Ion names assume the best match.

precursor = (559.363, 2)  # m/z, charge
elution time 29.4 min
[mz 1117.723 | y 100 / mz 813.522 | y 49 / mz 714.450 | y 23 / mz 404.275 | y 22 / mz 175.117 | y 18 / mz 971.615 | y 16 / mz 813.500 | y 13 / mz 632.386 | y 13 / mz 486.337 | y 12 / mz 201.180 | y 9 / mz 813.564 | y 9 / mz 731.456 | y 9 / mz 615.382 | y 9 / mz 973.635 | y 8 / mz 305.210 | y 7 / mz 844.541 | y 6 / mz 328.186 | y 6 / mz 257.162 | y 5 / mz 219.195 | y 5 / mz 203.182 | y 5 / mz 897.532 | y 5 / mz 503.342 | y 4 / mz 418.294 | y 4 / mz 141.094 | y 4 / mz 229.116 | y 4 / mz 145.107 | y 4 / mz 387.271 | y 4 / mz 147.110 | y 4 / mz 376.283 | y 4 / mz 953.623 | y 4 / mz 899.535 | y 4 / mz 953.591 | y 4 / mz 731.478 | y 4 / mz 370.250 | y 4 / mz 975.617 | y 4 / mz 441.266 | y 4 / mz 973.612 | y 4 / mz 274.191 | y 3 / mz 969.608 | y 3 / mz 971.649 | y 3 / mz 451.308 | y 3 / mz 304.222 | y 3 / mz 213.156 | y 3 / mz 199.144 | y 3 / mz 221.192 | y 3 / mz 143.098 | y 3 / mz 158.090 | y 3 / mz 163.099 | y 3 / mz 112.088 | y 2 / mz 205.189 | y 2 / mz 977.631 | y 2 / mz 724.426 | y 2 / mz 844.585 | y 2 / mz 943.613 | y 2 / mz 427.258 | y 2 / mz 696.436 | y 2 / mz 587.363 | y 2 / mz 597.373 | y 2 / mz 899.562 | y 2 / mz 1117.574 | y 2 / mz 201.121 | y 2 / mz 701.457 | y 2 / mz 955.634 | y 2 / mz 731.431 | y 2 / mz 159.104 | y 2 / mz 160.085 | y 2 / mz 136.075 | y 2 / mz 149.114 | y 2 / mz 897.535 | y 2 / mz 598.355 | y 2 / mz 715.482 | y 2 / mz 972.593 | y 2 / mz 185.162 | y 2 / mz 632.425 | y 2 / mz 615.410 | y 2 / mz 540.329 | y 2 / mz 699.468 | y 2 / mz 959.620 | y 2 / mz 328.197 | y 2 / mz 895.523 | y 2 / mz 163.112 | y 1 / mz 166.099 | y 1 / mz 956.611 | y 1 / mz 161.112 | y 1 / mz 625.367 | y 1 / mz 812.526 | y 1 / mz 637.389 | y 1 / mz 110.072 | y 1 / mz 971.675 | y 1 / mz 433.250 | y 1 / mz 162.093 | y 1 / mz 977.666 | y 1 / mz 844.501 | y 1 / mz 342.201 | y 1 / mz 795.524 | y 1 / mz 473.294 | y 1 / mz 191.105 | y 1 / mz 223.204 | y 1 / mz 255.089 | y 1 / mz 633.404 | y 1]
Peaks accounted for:
m/z 1117.72: parent
m/z 714.45: y6
m/z 404.28: b1
m/z 175.12: y1
m/z 632.39: b3
m/z 486.34: y4
m/z 731.46: b4
m/z 615.38: y5
m/z 305.21: cleaved tag
m/z 844.54: b5
m/z 328.19: int VEV
m/z 257.16: y2-NH3
m/z 503.34: b2
m/z 387.27: y3
m/z 376.28: a1
m/z 370.25: y3-NH3
m/z 441.27: int VEVL
m/z 274.19: y2
m/z 158.09: y1-NH3
m/z 943.61: b6
m/z 696.44: y6-H2O
m/z 597.37: y5-H2O
m/z 598.36: y5-NH3
m/z 342.20: int EVL
Candidate peptides:
* (+304.21)-VVEVLVR, 99%
Modifications: an iTRAQ 8-plex tag on the N-terminus
Elemental formula: C44[13C]7H92N13[15N]O13
Monoisotopic mass: 1116.7173 Da
Share of listed intensity explained: 49%
Bond coverage: 6 of 6
Protein: tRNA methyltransferase (TEU_00390, A0A097QR23)
Residues: 219-225
Taxon: Thermococcus eurythermalis
Neutral mass: 1116.711 Da

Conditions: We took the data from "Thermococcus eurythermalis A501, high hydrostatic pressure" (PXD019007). The sample analysed here came from Thermococcus eurythermalis. The proteins underwent trypsin digestion. Mass spectrometer: TripleTOF 5600.